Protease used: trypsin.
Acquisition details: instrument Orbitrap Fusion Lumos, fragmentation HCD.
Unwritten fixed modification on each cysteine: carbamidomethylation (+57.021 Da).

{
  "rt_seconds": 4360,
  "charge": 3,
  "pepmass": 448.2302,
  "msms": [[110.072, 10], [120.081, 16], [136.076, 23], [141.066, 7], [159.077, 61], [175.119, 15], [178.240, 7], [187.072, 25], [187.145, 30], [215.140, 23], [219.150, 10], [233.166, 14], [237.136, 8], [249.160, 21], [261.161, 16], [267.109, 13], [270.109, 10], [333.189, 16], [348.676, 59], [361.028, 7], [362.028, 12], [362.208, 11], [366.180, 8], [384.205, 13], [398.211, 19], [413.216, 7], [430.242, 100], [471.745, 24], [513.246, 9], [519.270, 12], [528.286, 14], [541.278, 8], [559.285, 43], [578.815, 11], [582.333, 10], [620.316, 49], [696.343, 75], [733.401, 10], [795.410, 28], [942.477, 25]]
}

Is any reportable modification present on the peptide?
None to report.

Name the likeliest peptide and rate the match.
DATLFVHEPASR (99%)

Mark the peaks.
{"175.119": "y(1) +R", "333.189": "y(3) +AS", "430.242": "y(4) +P", "559.285": "y(5) +E", "696.343": "y(6) +H", "348.676": "y(6)²⁺", "795.410": "y(7) +V", "398.211": "y(7)²⁺", "942.477": "y(8) +F", "471.745": "y(8)²⁺", "528.286": "y(9)²⁺ +L", "578.815": "y(10)²⁺ +T", "187.072": "b(2) +DA", "413.216": "y(4)-NH3", "270.109": "b(3)-H2O", "159.077": "a(2)", "187.145": "internal TL-CO", "215.140": "internal TL", "233.166": "internal LF-CO", "237.136": "internal VH", "261.161": "internal LF", "267.109": "internal HE", "362.208": "internal TLF", "366.180": "internal VHE", "384.205": "internal FVH", "513.246": "internal FVHE", "110.072": "immonium H", "120.081": "immonium F"}

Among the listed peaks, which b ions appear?
b2.

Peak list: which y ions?
y1, y3, y4, y5, y6, y7, y8, y9 and y10.

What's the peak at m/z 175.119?
Ion: y(1). m/z: 175.119. Corresponds to the last residue (R), charge 1+.

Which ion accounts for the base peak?
The peak at m/z 430.242 is the ion y(4), which here means the last 4 residues (PASR), charge 1+.